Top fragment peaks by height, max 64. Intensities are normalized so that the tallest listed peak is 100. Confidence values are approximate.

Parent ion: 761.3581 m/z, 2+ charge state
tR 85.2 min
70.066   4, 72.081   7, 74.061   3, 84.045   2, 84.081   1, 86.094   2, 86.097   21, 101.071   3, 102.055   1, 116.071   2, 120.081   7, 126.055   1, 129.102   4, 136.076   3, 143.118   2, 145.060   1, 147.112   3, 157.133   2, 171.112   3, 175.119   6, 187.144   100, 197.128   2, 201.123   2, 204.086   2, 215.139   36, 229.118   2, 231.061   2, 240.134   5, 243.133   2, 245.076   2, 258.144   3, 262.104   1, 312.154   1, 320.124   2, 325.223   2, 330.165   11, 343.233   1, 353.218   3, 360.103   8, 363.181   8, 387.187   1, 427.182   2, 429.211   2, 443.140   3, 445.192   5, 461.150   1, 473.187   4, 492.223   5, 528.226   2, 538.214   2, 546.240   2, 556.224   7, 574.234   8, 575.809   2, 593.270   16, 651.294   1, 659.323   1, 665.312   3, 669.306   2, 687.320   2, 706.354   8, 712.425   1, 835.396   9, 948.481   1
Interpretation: TIDDEIEITEGMR
Probability correct: 0.99
Alternative assignments: none
Modified residues: none
Molecular formula: C62H104N16O26S
Precursor error: -0.8 ppm
Explained intensity: 78%
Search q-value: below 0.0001
Protein: Hsp60-like protein (CNAG_03891, J9VJ21)
Protein positions: 208-220
Species: Cryptococcus neoformans
Measured neutral mass: 1520.702 Da
Interpreted peaks: a1 74.06, E-H2O immonium 84.05, L/I immonium 86.10, E immonium 102.06, y1 175.12, a2 187.14, b2-H2O 197.13, int ID-CO 201.12, b2 215.14, int ID 229.12, int DD 231.06, int EI 243.13, int DE 245.08, b3-H2O 312.15, b3 330.17, int DDE 360.10, y3 363.18, b4-H2O 427.18, b4 445.19, int IDDE 473.19, y4 492.22, a5 546.24, b5-H2O 556.22, b5 574.23, y5 593.27, a6 659.32, b6-H2O 669.31, b6 687.32, y6 706.35, y7 835.40, y8 948.48

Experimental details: Origin (species): Cryptococcus neoformans VNI. Digestion protease: trypsin. Source instrument: Q Exactive HF.